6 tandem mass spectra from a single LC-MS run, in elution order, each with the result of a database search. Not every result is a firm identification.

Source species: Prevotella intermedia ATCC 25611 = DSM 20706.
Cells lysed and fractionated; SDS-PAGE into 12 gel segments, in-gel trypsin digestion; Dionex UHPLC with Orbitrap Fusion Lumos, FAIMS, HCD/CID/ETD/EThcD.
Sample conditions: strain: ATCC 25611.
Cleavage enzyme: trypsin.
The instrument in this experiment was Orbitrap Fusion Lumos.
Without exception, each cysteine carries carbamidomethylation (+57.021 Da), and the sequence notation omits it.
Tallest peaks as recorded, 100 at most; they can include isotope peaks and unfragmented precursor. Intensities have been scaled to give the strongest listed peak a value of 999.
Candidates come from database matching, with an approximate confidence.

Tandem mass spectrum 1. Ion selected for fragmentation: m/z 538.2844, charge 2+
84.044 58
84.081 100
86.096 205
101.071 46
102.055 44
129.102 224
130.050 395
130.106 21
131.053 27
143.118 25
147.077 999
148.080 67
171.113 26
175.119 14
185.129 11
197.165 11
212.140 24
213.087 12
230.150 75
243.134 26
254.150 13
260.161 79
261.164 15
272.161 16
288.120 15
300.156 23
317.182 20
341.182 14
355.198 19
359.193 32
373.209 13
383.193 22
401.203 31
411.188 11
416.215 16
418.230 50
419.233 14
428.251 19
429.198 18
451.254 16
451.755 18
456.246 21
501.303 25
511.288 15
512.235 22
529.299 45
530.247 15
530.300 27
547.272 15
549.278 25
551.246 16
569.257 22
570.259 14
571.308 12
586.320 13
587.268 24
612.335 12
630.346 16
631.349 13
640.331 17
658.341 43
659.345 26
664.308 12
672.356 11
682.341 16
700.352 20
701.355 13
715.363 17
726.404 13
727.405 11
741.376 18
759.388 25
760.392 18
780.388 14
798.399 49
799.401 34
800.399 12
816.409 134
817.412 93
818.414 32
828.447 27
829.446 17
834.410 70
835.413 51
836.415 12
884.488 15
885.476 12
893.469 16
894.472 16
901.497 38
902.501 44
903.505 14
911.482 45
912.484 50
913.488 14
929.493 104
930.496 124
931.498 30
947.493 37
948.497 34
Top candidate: TKEGLETGLQ [0.99]
Elemental formula: C45H78N12O18
Calculated monoisotopic mass: 1074.5557 Da
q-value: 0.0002
Precursor neutral mass: 1074.554 Da
Order not fixed by the main ion series: T1-K2
Interpreted peaks: 84.044 Imm-E-H2O, 84.081 Imm-K-NH3, 86.096 Imm-L/I, 101.071 Imm-Q, 102.055 Imm-E, 130.050 y1-NH3, 131.053 y1-NH3 13C, 143.118 internal-GL-CO, 147.077 y1, 148.080 y1 13C, 171.113 internal-GL, 212.140 b2-H2O, 230.150 b2, 243.134 y2-NH3, 254.150 internal-TGL-H2O, 260.161 y2, 261.164 y2 13C, 272.161 internal-TGL, 288.120 internal-ETG, 300.156 y3-NH3, 317.182 y3, 341.182 b3-H2O, 359.193 b3, 401.203 y4-NH3, 416.215 b4, 418.230 y4, 419.233 y4 13C, 428.251 internal-KEGL, 429.198 internal-EGLE, 456.246 b9-H2O++, 501.303 a5, 511.288 b5-H2O, 529.299 b5, 530.247 y5-NH3, 530.300 b5 13C, 547.272 y5, 630.346 a6, 631.349 a6 13C, 640.331 b6-H2O, 658.341 b6, 659.345 b6 13C, 700.352 y7-NH3, 701.355 y7-NH3 13C, 741.376 b7-H2O, 759.388 b7, 760.392 b7 13C, 798.399 b8-H2O, 799.401 b8-H2O 13C, 800.399 b8-H2O 13C2, 816.409 b8, 817.412 b8 13C, 818.414 b8 13C2, 901.497 a9, 911.482 b9-H2O, 912.484 b9-H2O 13C, 913.488 b9-H2O 13C2, 929.493 b9

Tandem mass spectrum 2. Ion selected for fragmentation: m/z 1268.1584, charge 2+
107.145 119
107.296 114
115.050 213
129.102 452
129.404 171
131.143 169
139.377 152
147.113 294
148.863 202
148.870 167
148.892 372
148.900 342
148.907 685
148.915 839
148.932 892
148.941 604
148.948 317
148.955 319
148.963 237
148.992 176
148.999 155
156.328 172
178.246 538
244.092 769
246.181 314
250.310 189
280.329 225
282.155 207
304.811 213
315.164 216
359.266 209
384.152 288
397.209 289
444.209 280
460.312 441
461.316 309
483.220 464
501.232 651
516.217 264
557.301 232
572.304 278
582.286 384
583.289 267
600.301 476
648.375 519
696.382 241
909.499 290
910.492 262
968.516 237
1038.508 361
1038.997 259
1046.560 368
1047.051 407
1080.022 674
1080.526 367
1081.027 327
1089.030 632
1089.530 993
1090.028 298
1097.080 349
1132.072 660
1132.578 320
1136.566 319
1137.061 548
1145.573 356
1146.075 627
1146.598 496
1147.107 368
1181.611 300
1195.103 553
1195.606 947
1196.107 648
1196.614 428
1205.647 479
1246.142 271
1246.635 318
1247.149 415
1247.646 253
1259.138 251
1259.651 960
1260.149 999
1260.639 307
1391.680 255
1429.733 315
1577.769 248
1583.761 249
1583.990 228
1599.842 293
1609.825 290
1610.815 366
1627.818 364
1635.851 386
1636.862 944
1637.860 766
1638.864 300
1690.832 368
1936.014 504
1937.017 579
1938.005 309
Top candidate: GGEVTGVGGGKPFREPTPYGMTLVK via the M+1 peak [0.99]
Elemental formula: C113H180N30O34S
Calculated monoisotopic mass: 2533.2999 Da
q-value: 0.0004
Precursor neutral mass: 2534.302 Da (M+1 peak)
Order not fixed by the main ion series: V4-T5, G8-K11, P12-Y19, G20-M21
Interpreted peaks: 115.050 b2, 129.102 y1-H2O, 147.113 y1, 244.092 b3, 246.181 y2, 315.164 internal-TGVG, 359.266 y3, 444.209 b5, 460.312 y4, 483.220 b6-H2O, 501.232 b6, 572.304 a7, 582.286 b7-H2O, 583.289 b7-H2O 13C, 600.301 b7, 648.375 y6, 1080.022 b22-NH3++, 1080.526 b22-NH3++ 13C, 1081.027 b22-NH3++ 13C2, 1136.566 b23-NH3++, 1137.061 b23-NH3++ 13C, 1259.138 p-NH3++, 1635.851 y14, 1636.862 y14 13C, 1637.860 y14 13C2, 1638.864 y14 13C3

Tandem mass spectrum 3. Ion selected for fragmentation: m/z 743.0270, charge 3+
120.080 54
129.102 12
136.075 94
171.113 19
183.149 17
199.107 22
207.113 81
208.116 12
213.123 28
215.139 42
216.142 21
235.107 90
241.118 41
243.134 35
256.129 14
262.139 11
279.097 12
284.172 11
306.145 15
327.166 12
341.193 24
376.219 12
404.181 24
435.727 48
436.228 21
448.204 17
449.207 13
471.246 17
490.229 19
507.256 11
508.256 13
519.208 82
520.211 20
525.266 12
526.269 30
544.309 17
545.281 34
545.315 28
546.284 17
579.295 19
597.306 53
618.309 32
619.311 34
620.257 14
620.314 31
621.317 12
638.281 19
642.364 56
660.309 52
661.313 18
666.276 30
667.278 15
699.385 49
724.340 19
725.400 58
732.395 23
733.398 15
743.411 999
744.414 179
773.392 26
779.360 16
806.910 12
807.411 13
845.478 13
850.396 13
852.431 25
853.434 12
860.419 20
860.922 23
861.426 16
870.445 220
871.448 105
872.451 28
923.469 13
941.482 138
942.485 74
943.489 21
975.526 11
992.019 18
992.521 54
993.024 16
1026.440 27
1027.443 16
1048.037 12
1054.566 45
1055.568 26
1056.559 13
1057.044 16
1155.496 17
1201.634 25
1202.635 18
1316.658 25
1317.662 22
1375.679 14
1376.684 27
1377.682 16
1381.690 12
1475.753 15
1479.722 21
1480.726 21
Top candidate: YAATTPE[+14.0157]YDFIAPIDGFGHK [0.90]
Elemental formula: C105H147N23O31
Calculated monoisotopic mass: 2226.0633 Da
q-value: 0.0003
Precursor neutral mass: 2226.059 Da
Order not fixed by the main ion series: Y1-A2, P6-E7, G16-F17, H19-K20
Interpreted peaks: 120.080 Imm-F, 129.102 y1-H2O, 136.075 Imm-Y, 171.113 internal-TP-CO, 199.107 internal-TP, 207.113 a2, 208.116 a2 13C, 213.123 internal-PE[+14.0157]-CO, 235.107 b2, 241.118 internal-PE[+14.0157], 279.097 internal-YD, 284.172 y2, 306.145 b3, 341.193 y3, 404.181 internal-PE[+14.0157]Y, 435.727 y8++, 436.228 y8++ 13C, 471.246 y9++, 490.229 b5-H2O, 519.208 internal-PE[+14.0157]YD, 520.211 internal-PE[+14.0157]YD 13C, 545.281 y5, 546.284 y5 13C, 660.309 y6, 661.313 y6 13C, 666.276 internal-PE[+14.0157]YDF, 667.278 internal-PE[+14.0157]YDF 13C, 773.392 y7, 779.360 internal-PE[+14.0157]YDFI, 852.431 y8-H2O, 853.434 y8-H2O 13C, 860.419 y15++, 860.922 y15++ 13C, 861.426 y15++ 13C2, 870.445 y8, 871.448 y8 13C, 872.451 y8 13C2, 923.469 y9-H2O, 941.482 y9, 942.485 y9 13C, 943.489 y9 13C2, 1026.440 b9, 1027.443 b9 13C, 1054.566 y10, 1055.568 y10 13C, 1155.496 b10-H2O, 1201.634 y11, 1202.635 y11 13C, 1316.658 y12, 1317.662 y12 13C, 1479.722 y13, 1480.726 y13 13C

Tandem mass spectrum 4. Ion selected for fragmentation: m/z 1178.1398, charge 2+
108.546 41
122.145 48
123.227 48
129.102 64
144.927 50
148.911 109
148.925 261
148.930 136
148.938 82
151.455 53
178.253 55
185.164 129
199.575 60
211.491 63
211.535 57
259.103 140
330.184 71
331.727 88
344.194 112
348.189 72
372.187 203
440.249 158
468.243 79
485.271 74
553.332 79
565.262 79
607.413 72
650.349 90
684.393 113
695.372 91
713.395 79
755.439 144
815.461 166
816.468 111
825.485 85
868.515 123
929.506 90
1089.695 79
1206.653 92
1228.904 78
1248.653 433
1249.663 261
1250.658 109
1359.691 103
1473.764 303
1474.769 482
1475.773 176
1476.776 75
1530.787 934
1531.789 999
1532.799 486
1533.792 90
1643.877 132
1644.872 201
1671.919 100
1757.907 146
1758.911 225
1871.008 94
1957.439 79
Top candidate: GSNLLLNIGPQPN[-17.0265]GELPALALDR [0.35] / none of these [0.65]
Precursor neutral mass: 2354.265 Da
Interpreted peaks: 259.103 b3, 344.194 a4, 372.187 b4, 468.243 b5-NH3, 485.271 b5, 695.372 b7-NH3, 755.439 y7, 825.485 b8, 868.515 y8, 1248.653 y12, 1249.663 y12 13C, 1250.658 y12 13C2, 1359.691 y13-NH3, 1473.764 y14, 1474.769 y14 13C, 1475.773 y14 13C2, 1476.776 y14 13C3, 1530.787 y15, 1531.789 y15 13C, 1532.799 y15 13C2, 1533.792 y15 13C3, 1643.877 y16, 1644.872 y16 13C, 1757.907 y17, 1758.911 y17 13C, 1871.008 y18

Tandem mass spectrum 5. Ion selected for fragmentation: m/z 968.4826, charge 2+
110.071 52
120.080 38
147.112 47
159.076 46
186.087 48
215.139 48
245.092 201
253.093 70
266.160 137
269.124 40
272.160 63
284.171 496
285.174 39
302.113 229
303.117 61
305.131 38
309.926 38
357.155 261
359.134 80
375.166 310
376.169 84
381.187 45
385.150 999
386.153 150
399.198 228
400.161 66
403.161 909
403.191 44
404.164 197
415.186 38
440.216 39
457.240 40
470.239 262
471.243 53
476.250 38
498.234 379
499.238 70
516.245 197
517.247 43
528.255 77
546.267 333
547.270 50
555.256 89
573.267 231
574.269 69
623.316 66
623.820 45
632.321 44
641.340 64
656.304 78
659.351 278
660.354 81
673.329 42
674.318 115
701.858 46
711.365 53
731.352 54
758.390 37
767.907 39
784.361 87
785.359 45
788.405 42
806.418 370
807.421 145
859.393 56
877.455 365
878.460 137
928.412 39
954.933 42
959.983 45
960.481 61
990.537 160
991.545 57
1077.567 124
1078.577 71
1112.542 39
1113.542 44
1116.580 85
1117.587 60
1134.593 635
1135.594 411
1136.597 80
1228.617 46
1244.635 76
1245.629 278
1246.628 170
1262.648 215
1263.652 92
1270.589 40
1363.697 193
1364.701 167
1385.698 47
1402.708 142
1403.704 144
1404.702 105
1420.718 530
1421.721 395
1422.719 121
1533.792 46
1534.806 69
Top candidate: FN[-17.0265]GTLGTQGSLAFLFDHK [0.75] / none of these [0.25]
Precursor neutral mass: 1934.951 Da
Interpreted peaks: 110.071 Imm-H, 120.080 Imm-F, 147.112 y1, 159.076 internal-GT, 186.087 internal-QG, 215.139 internal-TL, 245.092 b2, 253.093 internal-DH, 266.160 y2-H2O, 272.160 internal-GTL, 284.171 y2, 285.174 y2 13C, 302.113 b3, 303.117 b3 13C, 375.166 a4, 376.169 a4 13C, 381.187 y3-H2O, 385.150 b4-H2O, 386.153 b4-H2O 13C, 399.198 y3, 400.161 internal-FDH, 403.161 b4, 404.164 b4 13C, 498.234 b5-H2O, 499.238 b5-H2O 13C, 516.245 b5, 517.247 b5 13C, 528.255 y4-H2O, 546.267 y4, 547.270 y4 13C, 555.256 b6-H2O, 573.267 b6, 574.269 b6 13C, 623.316 y11-NH3++, 623.820 y11-NH3++ 13C, 641.340 y5-H2O, 656.304 b7-H2O, 659.351 y5, 660.354 y5 13C, 674.318 b7, 701.858 y13-H2O++, 784.361 b8-H2O, 785.359 b8-H2O 13C, 788.405 y6-H2O, 806.418 y6, 807.421 y6 13C, 859.393 b9, 877.455 y7, 878.460 y7 13C, 928.412 b10-H2O, 990.537 y8, 991.545 y8 13C, 1077.567 y9, 1078.577 y9 13C, 1112.542 b12-H2O, 1113.542 b12-H2O 13C, 1116.580 y10-H2O, 1117.587 y10-H2O 13C, 1134.593 y10, 1135.594 y10 13C, 1136.597 y10 13C2, 1244.635 y11-H2O, 1245.629 y11-NH3, 1246.628 y11-NH3 13C, 1262.648 y11, 1263.652 y11 13C, 1363.697 y12, 1364.701 y12 13C, 1402.708 y13-H2O, 1403.704 y13-NH3, 1404.702 y13-NH3 13C, 1420.718 y13, 1421.721 y13 13C, 1422.719 y13 13C2, 1533.792 y14, 1534.806 y14 13C

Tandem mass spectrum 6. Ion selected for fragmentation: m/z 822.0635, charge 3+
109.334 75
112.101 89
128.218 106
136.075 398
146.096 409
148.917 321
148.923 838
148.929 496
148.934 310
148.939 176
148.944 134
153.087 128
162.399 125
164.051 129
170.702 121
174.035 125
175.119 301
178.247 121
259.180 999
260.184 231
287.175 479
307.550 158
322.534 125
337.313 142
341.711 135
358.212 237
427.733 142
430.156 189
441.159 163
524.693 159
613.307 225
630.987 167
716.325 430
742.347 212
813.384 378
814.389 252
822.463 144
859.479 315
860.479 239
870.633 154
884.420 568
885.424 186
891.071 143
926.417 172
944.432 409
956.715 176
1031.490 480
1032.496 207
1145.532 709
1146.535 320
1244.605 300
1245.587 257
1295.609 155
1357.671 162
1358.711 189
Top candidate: [+26.0157]-LFAENDIDYLVNFAAESHVDR [0.90]
Calculated monoisotopic mass: 2463.1707 Da
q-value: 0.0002
Precursor neutral mass: 2463.169 Da
Order not fixed by the main ion series: L1-F2, E4-D6, I7-D8, Y9-L10, S17-D20
Interpreted peaks: 136.075 Imm-Y, 175.119 y1, 259.180 a2, 260.184 a2 13C, 287.175 b2, 358.212 b3, 430.156 internal-AEND, 613.307 y5, 716.325 b6, 742.347 y6, 813.384 y7, 814.389 y7 13C, 884.420 y8, 885.424 y8 13C, 926.417 b8-H2O, 944.432 b8, 1031.490 y9, 1032.496 y9 13C, 1145.532 y10, 1146.535 y10 13C, 1244.605 y11